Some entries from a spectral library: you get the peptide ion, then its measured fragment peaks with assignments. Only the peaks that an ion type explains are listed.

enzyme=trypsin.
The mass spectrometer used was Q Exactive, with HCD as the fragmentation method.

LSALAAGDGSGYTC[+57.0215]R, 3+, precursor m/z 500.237
115.087	11	internal-AA-CO
133.043	8	imm. C(cam)
136.076	100	imm. Y
143.082	9	internal-AA
157.134	23	internal-AL-CO
158.093	14	y1-NH3
173.056	10	internal-GD
173.129	16	a2
175.119	56	y1
183.114	18	b2-H2O
185.129	23	internal-AL
201.125	14	b2
254.150	30	b3-H2O
256.167	8	internal-ALA
272.161	23	b3
318.125	16	y2-NH3
335.150	14	y2
343.199	13	internal-SALA
436.198	49	y3
599.257	22	y4
656.282	50	y5
800.341	14	y7
ID confidence: confident, 99%

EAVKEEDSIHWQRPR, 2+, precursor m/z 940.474
110.072	100	imm. H
159.092	26	imm. W
173.093	30	a2
175.119	48	y1
183.077	10	b2-H2O
201.088	63	b2
228.171	20	internal-VK
255.147	10	y2-NH3
272.172	81	y2
502.218	23	internal-KEED
540.298	87	y8^2
556.335	17	y4
662.335	31	y10^2
725.381	41	y5-NH3
742.409	25	y5
783.353	21	b7-H2O
801.367	25	b7
862.450	47	y6-NH3
875.954	24	y14^2
931.469	81	p-H2O^2
1079.588	74	y8
1177.583	10	y9-NH3
1306.621	23	b11-H2O
1435.650	21	b12-NH3
1452.686	10	b12
ID confidence: confident, 99%